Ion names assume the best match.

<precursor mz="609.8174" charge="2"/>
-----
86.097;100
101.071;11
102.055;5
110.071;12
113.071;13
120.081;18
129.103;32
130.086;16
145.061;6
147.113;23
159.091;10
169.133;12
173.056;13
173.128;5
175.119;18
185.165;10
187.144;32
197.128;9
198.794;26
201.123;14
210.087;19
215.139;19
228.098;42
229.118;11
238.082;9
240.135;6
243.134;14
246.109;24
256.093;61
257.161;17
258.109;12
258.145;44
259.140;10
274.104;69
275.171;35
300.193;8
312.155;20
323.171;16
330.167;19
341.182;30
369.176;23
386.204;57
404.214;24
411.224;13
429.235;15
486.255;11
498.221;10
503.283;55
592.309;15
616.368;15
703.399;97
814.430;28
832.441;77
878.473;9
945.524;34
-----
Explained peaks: imm L/I = 86.097; y6 = 703.399; y7 = 832.441; b3 = 274.104; b3-H2O = 256.093; y3-H2O = 386.204; y4 = 503.283; y2-NH3 = 258.145; y2 = 275.171; y8 = 945.524; y1-H2O = 129.103; internal-TL-CO = 187.144; y7-H2O = 814.430; a3 = 246.109; y3 = 404.214; y1 = 147.113; b4-H2O = 369.176; internal-LES-H2O = 312.155; internal-TL = 215.139; internal-LES = 330.167; y2-H2O = 257.161; y1-NH3 = 130.086; y5 = 616.368; internal-ESIV = 429.235; internal-SI = 201.123; internal-LE = 243.134; b2 = 173.056; internal-EQ = 258.109; imm Q = 101.071; internal-VE = 229.118; y4-NH3 = 486.255; b5-H2O = 498.221; internal-TL-H2O = 197.128; internal-SIV = 300.193; a2 = 145.061; imm E = 102.055; internal-SI-CO = 173.128
Proposed peptides:
#1 DGTLESIVEQK, confident, 99%
Elemental formula: C51H87N13O21; Protein match: Resistin-like gamma (Retnlg, G3V686); Position in protein: 24-34; Species: Rattus norvegicus; Neutral mass: 1217.620 Da; Residues whose order the peaks leave open: D1-G2

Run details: organism=Rattus norvegicus. Conditions of this sample: method: nanoLC-MS/MS, data-dependent acquisition, label-free. Digestion enzyme: trypsin.